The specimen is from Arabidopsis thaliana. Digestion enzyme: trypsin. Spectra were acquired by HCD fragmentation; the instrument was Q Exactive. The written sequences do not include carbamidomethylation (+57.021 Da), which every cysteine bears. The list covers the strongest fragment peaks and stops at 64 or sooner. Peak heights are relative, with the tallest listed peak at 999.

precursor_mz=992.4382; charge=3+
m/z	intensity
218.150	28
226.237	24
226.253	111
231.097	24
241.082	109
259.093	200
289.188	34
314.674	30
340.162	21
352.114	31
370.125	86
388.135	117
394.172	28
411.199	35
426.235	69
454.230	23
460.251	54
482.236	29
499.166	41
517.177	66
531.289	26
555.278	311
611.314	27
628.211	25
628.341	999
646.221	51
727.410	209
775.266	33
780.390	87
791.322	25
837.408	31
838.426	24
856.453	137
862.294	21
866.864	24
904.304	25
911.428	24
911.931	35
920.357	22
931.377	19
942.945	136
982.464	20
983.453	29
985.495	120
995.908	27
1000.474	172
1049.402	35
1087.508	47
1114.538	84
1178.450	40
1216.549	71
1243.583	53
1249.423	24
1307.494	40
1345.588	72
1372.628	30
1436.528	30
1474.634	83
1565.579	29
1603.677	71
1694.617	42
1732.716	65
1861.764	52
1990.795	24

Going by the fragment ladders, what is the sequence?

Converting the precursor at m/z 992.4382 (3+) to neutral mass gives 2974.293 Da.

With water plus a proton (19.018) as the starting point, the y ladder from the C-terminus reads:
y2 218.150: +199.132 = a gap that may be A + K (this step gives no order)
y3 289.188: +71.038 = A
y5 460.251: +171.063 = a gap that may be G + N (this step gives no order)
y6 531.289: +71.038 = A
y7 628.341: +97.052 = P
y8 727.410: +99.069 = V
y9 856.453: +129.043 = E
y10 985.495: +129.042 = E
y11 1114.538: +129.043 = E
y12 1243.583: +129.045 = E
y13 1372.628: +129.045 = E
Difference between MH+ and the last y ion: 1602.67 = a stretch of undetermined residues

b series, reading in from the N-terminus, initial value a proton (1.007):
b 426.235: +425.228 = a stretch of undetermined residues
b 555.278: +129.043 = E
b 780.390: +225.112 = a gap that may be P + Q (this step gives no order)
b 837.408: +57.018 = G
b 1000.474: +163.066 = Y
b 1087.508: +87.034 = S
b 1216.549: +129.041 = E
b 1345.588: +129.039 = E
b 1474.634: +129.046 = E
b 1603.677: +129.043 = E
b 1732.716: +129.039 = E
b 1861.764: +129.048 = E
b 1990.795: +129.031 = E

Together the steps give (425.228 Da)E(225.112 Da)GYSEEEEEEEEEVPA(171.063 Da)A(199.132 Da), with each open stretch written as its mass.

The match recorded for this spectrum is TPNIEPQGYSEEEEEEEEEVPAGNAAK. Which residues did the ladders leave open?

425.228 Da is TPNI, whose residues add up to 425.227.
225.112 Da is PQ, whose residues add up to 225.111.
171.063 Da is GN, whose residues add up to 171.064.
199.132 Da is AK, whose residues add up to 199.132.
The peptide's calculated mass is 2974.284 Da.

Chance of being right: 90%
Other candidates: PTNIEPQGYSEEEEEEEEEVPAGNAAK (prob. 5%)
Annotated peaks under the best match: 218.150 = y2 +AK | 289.188 = y3 +A | 460.251 = y5 +GN | 531.289 = y6 +A | 628.341 = y7 +P | 314.674 = y7++ | 727.410 = y8 +V | 856.453 = y9 +E | 985.495 = y10 +E | 1114.538 = y11 +E | 1243.583 = y12 +E | 1372.628 = y13 +E | 426.235 = b4 | 555.278 = b5 +E | 780.390 = b7 +PQ | 837.408 = b8 +G | 1000.474 = b9 +Y | 1087.508 = b10 +S | 1216.549 = b11 +E | 1345.588 = b12 +E | 1474.634 = b13 +E | 1603.677 = b14 +E | 1732.716 = b15 +E | 1861.764 = b16 +E | 1990.795 = b17 +E | 611.314 = y7-NH3 | 982.464 = b9-H2O | 983.453 = b9-NH3 | 231.097 = internal EE-CO | 241.082 = internal EE-H2O | 259.093 = internal EE | 340.162 = internal PAGN | 370.125 = internal EEE-H2O | 388.135 = internal EEE | 411.199 = internal PAGNA | 454.230 = internal PNIE | 482.236 = internal PAGNAA | 517.177 = internal EEEE